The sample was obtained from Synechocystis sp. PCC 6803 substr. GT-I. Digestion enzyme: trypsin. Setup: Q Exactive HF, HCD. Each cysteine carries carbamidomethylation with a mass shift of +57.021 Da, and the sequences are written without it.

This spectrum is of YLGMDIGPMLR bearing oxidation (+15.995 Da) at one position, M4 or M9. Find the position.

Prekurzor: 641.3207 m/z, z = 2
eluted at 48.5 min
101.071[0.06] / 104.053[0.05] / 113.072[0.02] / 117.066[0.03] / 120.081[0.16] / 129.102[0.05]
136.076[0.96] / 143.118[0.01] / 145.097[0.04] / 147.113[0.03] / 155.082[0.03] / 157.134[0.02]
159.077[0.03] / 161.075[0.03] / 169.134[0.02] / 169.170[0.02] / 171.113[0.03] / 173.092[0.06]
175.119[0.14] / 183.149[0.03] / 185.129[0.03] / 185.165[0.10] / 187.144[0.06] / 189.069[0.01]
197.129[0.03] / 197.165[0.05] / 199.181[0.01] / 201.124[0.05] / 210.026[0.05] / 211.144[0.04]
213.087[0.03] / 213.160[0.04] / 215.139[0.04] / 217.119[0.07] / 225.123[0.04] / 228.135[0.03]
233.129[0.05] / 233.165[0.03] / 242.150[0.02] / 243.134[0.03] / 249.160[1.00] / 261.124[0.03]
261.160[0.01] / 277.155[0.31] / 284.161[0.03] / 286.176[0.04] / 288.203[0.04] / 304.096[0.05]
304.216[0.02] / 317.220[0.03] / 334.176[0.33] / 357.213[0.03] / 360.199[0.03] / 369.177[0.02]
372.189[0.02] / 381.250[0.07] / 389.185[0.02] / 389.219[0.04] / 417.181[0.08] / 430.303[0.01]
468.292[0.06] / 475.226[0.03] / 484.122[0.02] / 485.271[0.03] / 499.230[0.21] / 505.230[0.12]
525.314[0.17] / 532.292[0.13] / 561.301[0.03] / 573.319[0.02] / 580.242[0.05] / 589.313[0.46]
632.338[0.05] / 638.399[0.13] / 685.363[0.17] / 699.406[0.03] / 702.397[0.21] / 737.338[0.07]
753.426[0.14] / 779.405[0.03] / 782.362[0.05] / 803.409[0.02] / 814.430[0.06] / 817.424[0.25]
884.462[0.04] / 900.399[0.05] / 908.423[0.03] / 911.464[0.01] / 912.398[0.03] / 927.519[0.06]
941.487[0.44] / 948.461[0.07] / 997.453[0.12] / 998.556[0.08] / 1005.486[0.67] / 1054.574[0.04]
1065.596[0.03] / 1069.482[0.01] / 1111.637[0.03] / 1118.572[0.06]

The residue carrying it is M9: YLGMDIGPM[Oxidation]LR. Looking at y5+ at 589.313, y6+ at 702.397 and y7+ at 817.424, the match is with M9, not with M4.

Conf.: 99%
Peak assignments: Imm-M 104.053; Imm-Y 136.076; internal LG-CO 143.118; internal GP 155.082; internal GM-CO 161.075; internal LG 171.113; y1+ 175.119; internal GM 189.069; a2+ 249.160; b2+ 277.155; y2+ 288.203; internal GMD 304.096; b3+ 334.176; internal LGMD 417.181; y4-CH4SO+ 468.292; y5-CH4SO+ 525.314; y4+ 532.292; b5+ 580.242; y5+ 589.313; y6-CH4SO+ 638.399; y6+ 702.397; y7-CH4SO+ 753.426; y7+ 817.424; y8-CH4SO+ 884.462; y9-CH4SO+ 941.487; y8+ 948.461; y9+ 1005.486; y10-CH4SO+ 1054.574; y10+ 1118.572